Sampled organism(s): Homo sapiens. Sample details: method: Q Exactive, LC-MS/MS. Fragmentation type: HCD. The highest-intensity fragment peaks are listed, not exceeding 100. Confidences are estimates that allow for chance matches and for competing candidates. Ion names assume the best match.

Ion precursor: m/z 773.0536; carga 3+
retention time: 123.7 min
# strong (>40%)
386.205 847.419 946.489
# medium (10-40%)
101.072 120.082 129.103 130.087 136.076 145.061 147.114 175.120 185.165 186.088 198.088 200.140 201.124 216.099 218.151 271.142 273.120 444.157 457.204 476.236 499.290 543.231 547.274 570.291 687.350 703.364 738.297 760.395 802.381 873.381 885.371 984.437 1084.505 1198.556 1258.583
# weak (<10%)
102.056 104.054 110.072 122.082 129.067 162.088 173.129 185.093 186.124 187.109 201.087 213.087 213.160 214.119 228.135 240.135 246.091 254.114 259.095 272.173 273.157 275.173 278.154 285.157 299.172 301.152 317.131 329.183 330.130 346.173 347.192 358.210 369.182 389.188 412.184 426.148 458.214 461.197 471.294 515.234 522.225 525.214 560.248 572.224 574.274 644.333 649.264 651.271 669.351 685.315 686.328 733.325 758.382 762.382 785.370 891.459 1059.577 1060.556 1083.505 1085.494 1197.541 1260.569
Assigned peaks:
| m/z | ion |
|---|---|
| 147.114 | y1 |
| 218.151 | y2 |
| 347.192 | y3 |
| 476.236 | y4 |
| 547.274 | y5 |
| 703.364 | y7 |
| 847.419 | y9 |
| 946.489 | y10 |
| 1059.577 | y11 |
| 758.382 | y16++ |
| 201.124 | b2 |
| 386.205 | b4 |
| 499.290 | b5 |
| 687.350 | b7 |
| 802.381 | b8 |
| 1258.583 | b13 |
| 129.103 | y1-H2O |
| 130.087 | y1-NH3 |
| 200.140 | y2-H2O |
| 329.183 | y3-H2O |
| 240.135 | b3-H2O |
| 369.182 | b4-NH3 |
| 173.129 | a2 |
| 358.210 | a4 |
| 471.294 | a5 |
| 214.119 | int(GGV) |
| 228.135 | int(GVA) |
| 273.120 | int(SGQ) |
| 285.157 | int(GGVA) |
| 299.172 | int(GQI) |
| 301.152 | int(VSGG) |
| 330.130 | int(AEE) |
| 457.204 | int(PSSGQ) |
| 570.291 | int(PSSGQL) |
| 101.072 | imm. Q |
| 102.056 | imm. E |
| 104.054 | imm. M |
Sequences that fit:
1. ISGQIGMDPSSGQLVSGGVAEEAK: near certain, 99%
Mods: none; Formula: C96H161N27O37S; Share of listed intensity explained: 47%; Source protein: 2-iminobutanoate/2-iminopropanoate deaminase (RIDA, P52758); Location: 33-56; Organism: Homo sapiens; Precursor neutral mass: 2316.139 Da; Order not fixed by the main ion series: I1-S2, G3-Q4, G6-M7, P9-Q13, S16-G17, G18-V19
Probably co-isolated: GSAMNVVFSEDEMK, 2+, precursor 772.35. Ions: b2 145.061, b3 216.099, y2 278.154, y4 522.225, b6 560.248, y5 651.271, y6 738.297, y7 885.371, y8 984.437, y9 1083.505